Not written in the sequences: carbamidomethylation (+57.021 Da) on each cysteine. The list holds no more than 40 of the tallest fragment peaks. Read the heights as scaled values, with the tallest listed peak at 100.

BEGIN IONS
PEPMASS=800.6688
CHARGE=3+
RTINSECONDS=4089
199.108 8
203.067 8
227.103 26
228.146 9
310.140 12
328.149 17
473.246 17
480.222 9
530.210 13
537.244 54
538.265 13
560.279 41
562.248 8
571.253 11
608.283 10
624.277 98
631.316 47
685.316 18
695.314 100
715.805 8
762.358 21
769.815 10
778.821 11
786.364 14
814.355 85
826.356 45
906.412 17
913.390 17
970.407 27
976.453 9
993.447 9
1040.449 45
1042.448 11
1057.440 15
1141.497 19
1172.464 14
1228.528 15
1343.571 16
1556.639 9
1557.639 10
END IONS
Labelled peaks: 480.222 y(4), 537.244 y(5), 624.277 y(6), 695.314 y(7), 826.356 y(8), 913.390 y(9), 970.407 y(10), 1057.440 y(11), 1172.464 y(12), 228.146 b(2), 685.316 b(5), 814.355 b(6), 1040.449 b(8), 1141.497 b(9), 571.253 b(9)++, 1228.528 b(10), 715.805 b(12)++, 473.246 y(5)-CH4SO, 560.279 y(6)-CH4SO, 631.316 y(7)-CH4SO, 762.358 y(8)-CH4SO, 906.412 y(10)-CH4SO, 993.447 y(11)-CH4SO, 976.453 b(8)-CH4SO, 562.248 b(9)-H2O++, 1556.639 b(14)-H2O, 778.821 b(14)-H2O++, 786.364 a(6), 199.108 internal EP-CO, 203.067 internal SD, 227.103 internal EP, 310.140 internal PET-H2O, 328.149 internal PET, 530.210 internal PETSD, 1557.639 b(14)-H2O isotope
Call: ARFYM(+15.99)EPETSDSGSMASGSM(+15.99)AR
Reliability: 0.99
Alternatives: none found
Modified residues: oxidation on M5 and oxidation on M20; Calculated monoisotopic mass: 2398.9828 Da; Precursor mass error: +0.7 ppm; Cleavages seen: 14 of 21; Residues the ladder does not order: A1-R2, F3-M5, P7-E8, S19-R22

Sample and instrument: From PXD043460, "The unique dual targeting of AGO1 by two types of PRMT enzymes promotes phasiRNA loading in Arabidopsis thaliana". The sample was obtained from Arabidopsis thaliana. Sample details: extract: in-gel trypsin digest. The protein sample was treated with trypsin for digestion. Spectrometer: Q Exactive.